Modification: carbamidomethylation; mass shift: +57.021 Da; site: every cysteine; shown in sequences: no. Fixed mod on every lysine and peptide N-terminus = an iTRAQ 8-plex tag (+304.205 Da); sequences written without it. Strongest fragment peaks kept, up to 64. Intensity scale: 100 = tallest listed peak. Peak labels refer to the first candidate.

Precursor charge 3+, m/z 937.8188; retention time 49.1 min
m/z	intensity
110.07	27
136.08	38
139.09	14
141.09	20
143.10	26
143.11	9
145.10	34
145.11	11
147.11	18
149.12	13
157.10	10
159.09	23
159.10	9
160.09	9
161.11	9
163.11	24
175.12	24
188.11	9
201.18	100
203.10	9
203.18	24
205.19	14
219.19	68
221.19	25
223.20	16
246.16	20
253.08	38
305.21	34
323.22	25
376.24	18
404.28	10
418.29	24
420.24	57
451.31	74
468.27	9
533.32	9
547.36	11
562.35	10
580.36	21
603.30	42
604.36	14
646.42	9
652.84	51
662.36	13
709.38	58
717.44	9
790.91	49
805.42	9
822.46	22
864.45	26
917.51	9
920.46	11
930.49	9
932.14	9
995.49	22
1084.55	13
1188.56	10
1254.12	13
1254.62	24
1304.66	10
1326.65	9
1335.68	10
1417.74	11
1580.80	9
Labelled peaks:
451.31,y1
580.36,y2
822.46,y4
1084.55,y6
420.24,b1
533.32,b2
662.36,b3
603.30,b7^2
1304.66,b8
652.84,b8^2
1417.74,b9
709.38,b9^2
1580.80,b10
790.91,b10^2
864.45,b11^2
995.49,b13^2
562.35,y2-H2O
805.42,y4-NH3
920.46,y5-NH3
930.49,b5-NH3
1188.56,b7-NH3
932.14,precursor-NH3^3
136.08,imm Y
305.21,tag ion
Candidate peptides:
1. DLEEREEVIYFFDNQEK (confidence 99%)
Mods: only the fixed ones
Formula: C112[13C]14H191N29[15N]2O41
Monoisotopic mass: 2810.4224 Da
Bonds covered: 11 of 16
Taxon: Penaeus vannamei
Observed mass: 2810.435 Da
Order not fixed by the main ion series: E4-E7, F12-D13, N14-Q15

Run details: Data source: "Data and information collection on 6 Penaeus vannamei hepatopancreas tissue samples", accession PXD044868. The sample originates from Penaeus vannamei. Sample details: material: hepatopancreas; treatment: white spot syndrome virus infection; time: 12 h post infection. The proteins had been digested by trypsin. Analysis was carried out on Q Exactive HF.